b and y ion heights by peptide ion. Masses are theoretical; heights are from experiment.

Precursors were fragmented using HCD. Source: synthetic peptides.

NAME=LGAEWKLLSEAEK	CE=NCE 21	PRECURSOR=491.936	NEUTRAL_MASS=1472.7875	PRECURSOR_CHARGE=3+
MZ=147.113|INT=1.00 = y(1), MZ=171.113|INT=10.00 = b(2), MZ=242.150|INT=2.00 = b(3), MZ=282.137|INT=1.00 = y(5)++, MZ=338.679|INT=1.00 = y(6)++
MZ=343.187|INT=2.00 = b(6)++, MZ=347.193|INT=1.00 = y(3), MZ=371.193|INT=2.00 = b(4), MZ=395.221|INT=1.00 = y(7)++, MZ=399.729|INT=2.00 = b(7)++
MZ=456.271|INT=3.00 = b(8)++, MZ=459.269|INT=2.00 = y(8)++, MZ=476.235|INT=1.00 = y(4), MZ=552.308|INT=13.00 = y(9)++, MZ=557.272|INT=2.00 = b(5)
MZ=563.267|INT=13.00 = y(5), MZ=616.830|INT=8.00 = y(10)++, MZ=652.348|INT=38.99 = y(11)++, MZ=676.351|INT=6.00 = y(6), MZ=680.859|INT=100.00 = y(12)++
MZ=685.367|INT=3.00 = b(6), MZ=789.435|INT=3.00 = y(7), MZ=798.451|INT=4.00 = b(7)

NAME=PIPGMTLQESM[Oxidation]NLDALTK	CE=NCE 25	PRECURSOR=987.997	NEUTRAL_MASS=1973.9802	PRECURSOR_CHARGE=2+
MZ=211.144|INT=2.00 = b(2), MZ=248.160|INT=2.00 = y(2), MZ=432.282|INT=2.00 = y(4), MZ=882.929|INT=100.00 = y(16)++, MZ=939.471|INT=3.00 = y(17)++
MZ=1008.503|INT=3.00 = y(9), MZ=1137.546|INT=4.00 = y(10), MZ=1265.604|INT=3.00 = y(11), MZ=1378.688|INT=2.00 = y(12), MZ=1479.736|INT=2.00 = y(13)
MZ=1764.851|INT=4.00 = y(16)

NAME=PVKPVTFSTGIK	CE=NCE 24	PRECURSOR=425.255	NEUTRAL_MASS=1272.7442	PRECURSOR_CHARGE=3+
MZ=147.113|INT=27.00 = y(1), MZ=197.128|INT=18.01 = b(2), MZ=253.153|INT=4.00 = y(5)++, MZ=260.197|INT=3.00 = y(2), MZ=261.176|INT=16.00 = b(5)++
MZ=311.700|INT=18.99 = b(6)++, MZ=317.218|INT=12.00 = y(3), MZ=325.223|INT=15.00 = b(3), MZ=326.687|INT=17.00 = y(6)++, MZ=377.211|INT=12.00 = y(7)++
MZ=385.234|INT=13.00 = b(7)++, MZ=418.266|INT=29.00 = y(4), MZ=422.276|INT=2.00 = b(4), MZ=428.750|INT=3.00 = b(8)++, MZ=475.271|INT=18.01 = y(9)++
MZ=479.274|INT=2.00 = b(9)++, MZ=505.298|INT=100.00 = y(5), MZ=507.785|INT=5.00 = b(10)++, MZ=521.345|INT=12.00 = b(5), MZ=539.319|INT=35.01 = y(10)++
MZ=564.327|INT=2.00 = b(11)++, MZ=588.853|INT=14.00 = y(11)++, MZ=622.392|INT=11.00 = b(6), MZ=652.366|INT=91.02 = y(6), MZ=753.414|INT=50.00 = y(7)
MZ=769.461|INT=2.00 = b(7), MZ=852.483|INT=5.00 = y(8), MZ=949.535|INT=23.00 = y(9), MZ=1014.562|INT=9.00 = b(10)

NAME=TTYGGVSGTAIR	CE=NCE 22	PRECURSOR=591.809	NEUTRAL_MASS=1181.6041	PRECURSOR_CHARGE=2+
MZ=203.103|INT=47.00 = b(2), MZ=288.203|INT=2.00 = y(2), MZ=359.240|INT=4.00 = y(3), MZ=366.166|INT=6.00 = b(3), MZ=423.187|INT=9.00 = b(4)
MZ=460.288|INT=4.00 = y(4), MZ=480.209|INT=4.00 = b(5), MZ=490.762|INT=100.00 = y(10)++, MZ=517.309|INT=25.00 = y(5), MZ=541.285|INT=10.00 = y(11)++
MZ=579.277|INT=12.00 = b(6), MZ=604.341|INT=83.01 = y(6), MZ=666.309|INT=4.00 = b(7), MZ=703.410|INT=15.00 = y(7), MZ=760.431|INT=31.01 = y(8)
MZ=817.453|INT=77.98 = y(9), MZ=980.516|INT=75.00 = y(10)

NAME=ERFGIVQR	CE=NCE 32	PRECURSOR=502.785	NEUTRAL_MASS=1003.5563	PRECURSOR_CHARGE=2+
MZ=175.119|INT=58.98 = y(1), MZ=286.151|INT=36.01 = b(2), MZ=303.178|INT=12.00 = y(2), MZ=360.214|INT=4.00 = y(6)++, MZ=402.246|INT=27.00 = y(3)
MZ=433.219|INT=2.00 = b(3), MZ=438.264|INT=100.00 = y(7)++, MZ=490.241|INT=7.00 = b(4), MZ=515.330|INT=12.00 = y(4), MZ=572.352|INT=46.00 = y(5)
MZ=603.325|INT=34.01 = b(5), MZ=702.393|INT=42.99 = b(6), MZ=719.420|INT=77.00 = y(6), MZ=830.452|INT=28.00 = b(7)

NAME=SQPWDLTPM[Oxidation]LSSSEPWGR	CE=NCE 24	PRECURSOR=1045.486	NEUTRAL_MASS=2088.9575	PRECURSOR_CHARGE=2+
MZ=175.119|INT=1.32 = y(1), MZ=216.098|INT=11.84 = b(2), MZ=232.140|INT=3.95 = y(2), MZ=313.151|INT=2.63 = b(3), MZ=499.230|INT=2.63 = b(4)
MZ=515.273|INT=19.74 = y(4), MZ=614.257|INT=2.63 = b(5), MZ=644.315|INT=2.63 = y(5), MZ=682.319|INT=1.32 = y(12)++, MZ=727.341|INT=9.21 = b(6)
MZ=731.347|INT=2.63 = y(6), MZ=818.379|INT=5.26 = y(7), MZ=828.389|INT=19.74 = b(7), MZ=905.411|INT=7.89 = y(8), MZ=937.941|INT=100.00 = y(16)++
MZ=1018.495|INT=3.95 = y(9), MZ=1262.583|INT=75.00 = y(11), MZ=1363.631|INT=22.36 = y(12), MZ=1476.715|INT=7.89 = y(13), MZ=1575.700|INT=1.32 = b(14)
MZ=1591.742|INT=6.58 = y(14), MZ=1874.874|INT=3.95 = y(16)

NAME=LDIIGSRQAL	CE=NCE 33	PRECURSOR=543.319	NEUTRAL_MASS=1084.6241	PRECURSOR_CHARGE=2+
MZ=132.102|INT=3.00 = y(1), MZ=203.139|INT=2.00 = y(2), MZ=229.118|INT=35.01 = b(2), MZ=342.202|INT=27.00 = b(3), MZ=372.722|INT=2.00 = y(7)++
MZ=487.299|INT=3.00 = y(4), MZ=574.331|INT=9.00 = y(5), MZ=631.352|INT=100.00 = y(6), MZ=744.436|INT=50.00 = y(7), MZ=755.441|INT=1.00 = b(7)
MZ=857.520|INT=14.00 = y(8), MZ=954.537|INT=1.00 = b(9), MZ=972.547|INT=10.00 = y(9)

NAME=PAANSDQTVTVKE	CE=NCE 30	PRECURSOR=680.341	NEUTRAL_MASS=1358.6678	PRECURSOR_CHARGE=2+
MZ=148.060|INT=20.00 = y(1), MZ=169.097|INT=41.99 = b(2), MZ=240.134|INT=25.00 = b(3), MZ=276.155|INT=100.00 = y(2), MZ=354.177|INT=18.99 = b(4)
MZ=375.224|INT=22.00 = y(3), MZ=441.209|INT=10.00 = b(5), MZ=476.271|INT=46.00 = y(4), MZ=556.236|INT=17.00 = b(6), MZ=606.815|INT=11.00 = b(12)++
MZ=631.815|INT=10.00 = y(12)++, MZ=684.295|INT=13.00 = b(7), MZ=785.342|INT=54.00 = b(8), MZ=884.411|INT=34.01 = b(9), MZ=919.473|INT=16.00 = y(8)
MZ=985.458|INT=18.99 = b(10), MZ=1006.505|INT=13.00 = y(9), MZ=1084.527|INT=16.00 = b(11), MZ=1120.548|INT=27.00 = y(10), MZ=1191.585|INT=38.99 = y(11)

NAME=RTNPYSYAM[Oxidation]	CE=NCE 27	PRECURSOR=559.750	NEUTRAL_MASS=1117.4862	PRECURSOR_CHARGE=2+
MZ=166.053|INT=99.02 = y(1), MZ=237.090|INT=68.02 = y(2), MZ=258.156|INT=2.00 = b(2), MZ=316.661|INT=2.00 = b(5)++, MZ=360.177|INT=4.00 = b(6)++
MZ=372.199|INT=18.01 = b(3), MZ=400.154|INT=14.00 = y(3), MZ=469.252|INT=2.00 = b(4), MZ=477.227|INT=4.00 = b(8)++, MZ=487.186|INT=8.00 = y(4)
MZ=632.315|INT=27.00 = b(5), MZ=650.249|INT=1.00 = y(5), MZ=719.347|INT=37.99 = b(6), MZ=747.302|INT=11.00 = y(6), MZ=882.410|INT=81.98 = b(7)
MZ=953.448|INT=100.00 = b(8)

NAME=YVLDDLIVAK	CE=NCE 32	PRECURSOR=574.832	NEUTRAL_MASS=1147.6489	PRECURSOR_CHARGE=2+
MZ=147.113|INT=8.00 = y(1), MZ=218.150|INT=15.00 = y(2), MZ=263.139|INT=47.00 = b(2), MZ=317.218|INT=34.01 = y(3), MZ=376.223|INT=1.00 = b(3)
MZ=430.302|INT=11.00 = y(4), MZ=443.766|INT=1.00 = y(8)++, MZ=543.386|INT=9.00 = y(5), MZ=658.413|INT=14.00 = y(6), MZ=719.361|INT=1.00 = b(6)
MZ=773.440|INT=33.01 = y(7), MZ=886.524|INT=100.00 = y(8), MZ=985.593|INT=11.00 = y(9)

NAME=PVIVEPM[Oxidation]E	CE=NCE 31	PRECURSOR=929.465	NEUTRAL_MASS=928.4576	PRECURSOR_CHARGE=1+
MZ=197.128|INT=24.00 = b(2), MZ=295.096|INT=15.00 = y(2), MZ=310.213|INT=32.01 = b(3), MZ=392.149|INT=100.00 = y(3), MZ=409.281|INT=16.00 = b(4)
MZ=521.191|INT=3.00 = y(4), MZ=538.324|INT=20.00 = b(5), MZ=635.376|INT=1.00 = b(6)

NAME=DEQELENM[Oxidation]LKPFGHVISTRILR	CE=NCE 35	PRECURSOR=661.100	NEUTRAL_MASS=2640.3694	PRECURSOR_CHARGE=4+
MZ=175.119|INT=18.99 = y(1), MZ=245.077|INT=29.00 = b(2), MZ=288.203|INT=2.00 = y(2), MZ=373.135|INT=11.00 = b(3), MZ=373.238|INT=1.00 = y(6)++
MZ=429.780|INT=1.00 = y(7)++, MZ=465.945|INT=6.00 = y(12)+++, MZ=479.314|INT=3.00 = y(8)++, MZ=502.178|INT=5.00 = b(4), MZ=508.644|INT=4.00 = y(13)+++
MZ=547.843|INT=3.00 = y(9)++, MZ=576.354|INT=6.00 = y(10)++, MZ=595.350|INT=4.00 = y(15)+++, MZ=615.262|INT=2.00 = b(5), MZ=633.365|INT=15.00 = y(16)+++
MZ=649.888|INT=5.00 = y(11)++, MZ=676.379|INT=17.00 = y(17)+++, MZ=698.415|INT=100.00 = y(12)++, MZ=714.073|INT=20.00 = y(18)+++, MZ=744.305|INT=3.00 = b(6)
MZ=757.088|INT=14.00 = y(19)+++, MZ=762.462|INT=18.99 = y(13)++, MZ=799.774|INT=3.00 = y(20)+++, MZ=819.004|INT=11.00 = y(14)++, MZ=892.522|INT=3.00 = y(15)++
MZ=949.543|INT=4.00 = y(16)++